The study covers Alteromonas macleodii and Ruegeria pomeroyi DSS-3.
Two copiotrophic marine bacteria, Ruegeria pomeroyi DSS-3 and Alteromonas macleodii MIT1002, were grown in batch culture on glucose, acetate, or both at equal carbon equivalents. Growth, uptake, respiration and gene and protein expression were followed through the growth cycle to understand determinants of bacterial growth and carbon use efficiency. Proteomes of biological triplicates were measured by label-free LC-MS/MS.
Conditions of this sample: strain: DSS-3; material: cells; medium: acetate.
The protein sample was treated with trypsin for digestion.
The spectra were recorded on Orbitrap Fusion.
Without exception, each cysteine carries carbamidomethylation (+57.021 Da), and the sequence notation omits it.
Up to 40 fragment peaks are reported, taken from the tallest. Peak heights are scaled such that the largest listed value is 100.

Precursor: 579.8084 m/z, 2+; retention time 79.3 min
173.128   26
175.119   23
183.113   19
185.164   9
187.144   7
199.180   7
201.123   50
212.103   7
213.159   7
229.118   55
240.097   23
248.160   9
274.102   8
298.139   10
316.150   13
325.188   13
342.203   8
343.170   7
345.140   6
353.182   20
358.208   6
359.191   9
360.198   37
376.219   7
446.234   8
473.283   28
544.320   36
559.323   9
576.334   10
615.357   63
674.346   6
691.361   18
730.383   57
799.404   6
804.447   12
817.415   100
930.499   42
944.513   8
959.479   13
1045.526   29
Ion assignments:
817.42 y_8
615.36 y_6
730.38 y_7
229.12 b_2
201.12 a_2
930.50 y_9
360.20 y_3
544.32 y_5
1045.53 y_10
473.28 y_4
175.12 y_1
316.15 int. DLS
298.14 int. DLS-18
342.20 b_3
274.10 int. SDA
343.17 y_3-17
345.14 int. SDAA
Candidate peptides:
1. LDLSDAALGQR | 99%
Precursor mass error: -1.6 ppm; Bonds covered: 9 of 10; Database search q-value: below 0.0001; Neutral mass: 1157.602 Da; Residues whose order the peaks leave open: G9-Q10